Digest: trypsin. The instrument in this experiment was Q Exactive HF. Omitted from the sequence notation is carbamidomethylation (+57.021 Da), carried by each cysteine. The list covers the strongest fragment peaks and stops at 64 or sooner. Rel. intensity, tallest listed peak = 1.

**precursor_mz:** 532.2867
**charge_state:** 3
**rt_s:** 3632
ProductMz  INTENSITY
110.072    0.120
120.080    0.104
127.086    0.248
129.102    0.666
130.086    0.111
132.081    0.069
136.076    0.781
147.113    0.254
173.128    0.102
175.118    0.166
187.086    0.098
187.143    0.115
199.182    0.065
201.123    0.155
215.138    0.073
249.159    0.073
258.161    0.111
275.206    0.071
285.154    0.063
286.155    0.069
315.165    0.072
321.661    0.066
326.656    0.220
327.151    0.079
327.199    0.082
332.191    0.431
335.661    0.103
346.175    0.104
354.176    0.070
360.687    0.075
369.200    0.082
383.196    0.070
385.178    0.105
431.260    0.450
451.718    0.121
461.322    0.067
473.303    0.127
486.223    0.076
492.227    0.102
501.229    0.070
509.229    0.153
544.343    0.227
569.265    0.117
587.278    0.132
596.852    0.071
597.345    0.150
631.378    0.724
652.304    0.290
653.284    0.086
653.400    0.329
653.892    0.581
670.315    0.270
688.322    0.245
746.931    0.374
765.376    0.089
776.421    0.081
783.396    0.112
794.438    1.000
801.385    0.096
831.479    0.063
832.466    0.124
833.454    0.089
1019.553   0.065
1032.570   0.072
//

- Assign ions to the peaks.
  794.44 [y7]; 136.08 [imm. Y]; 631.38 [y6]; 129.10 [y1-H2O]; 431.26 [y4]; 332.19 [y3]; 670.32 [b7-H2O]; 147.11 [y1]; 688.32 [b7]; 544.34 [y5]; 201.12 [SI internal]; 587.28 [b6]; 569.27 [b6-H2O]; 187.14 [TL-CO internal]; 783.40 [b8-H2O]; 130.09 [y1-NH3]; 335.66 [b7-H2O++]; 173.13 [SI-CO internal]; 776.42 [y7-H2O]; 215.14 [TL internal]; 315.17 [b3]; 354.18 [b4-H2O]; 285.15 [VGQ internal]

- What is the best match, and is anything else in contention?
  EGKGSQTLYSIVGQK
Probability: 99%

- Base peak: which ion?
  The peak at m/z 794.438 belongs to y7, i.e. the last 7 residues (YSIVGQK), charge 1+.

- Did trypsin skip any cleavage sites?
  Number missed: 1, directly after K3.